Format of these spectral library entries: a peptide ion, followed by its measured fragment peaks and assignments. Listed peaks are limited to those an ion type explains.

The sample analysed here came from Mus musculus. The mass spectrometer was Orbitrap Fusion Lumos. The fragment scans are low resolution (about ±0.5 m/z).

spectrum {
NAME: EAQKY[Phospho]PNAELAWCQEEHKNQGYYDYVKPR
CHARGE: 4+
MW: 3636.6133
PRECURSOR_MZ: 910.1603
mass 136.1 | height 0.69 | id imm Y
mass 159.1 | height 0.90 | id imm W
mass 175.1 | height 0.36 | id y1
mass 272.2 | height 0.55 | id y2
mass 400.3 | height 0.44 | id y3
mass 499.3 | height 0.34 | id y4
mass 662.3 | height 1.00 | id y5
mass 663.3 | height 0.42 | id y5 iso1
mass 777.3 | height 0.39 | id y6
mass 834.6 | height 0.36 | id y13^2
mass 940.4 | height 0.32 | id y7
mass 1079.4 | height 0.46 | id y17^2
mass 1160.6 | height 0.65 | id y9
mass 1161.5 | height 0.33 | id y9 iso1
mass 1172.3 | height 0.68 | id y18^2
mass 1208.0 | height 0.64 | id y19^2
mass 1264.3 | height 0.33 | id y20^2
}
Assignment confidence: probable, 85%
Alternatives: EAQKYPNAELAWCQEEHKNQGY[Phospho]YDYVKPR - unlikely, 10%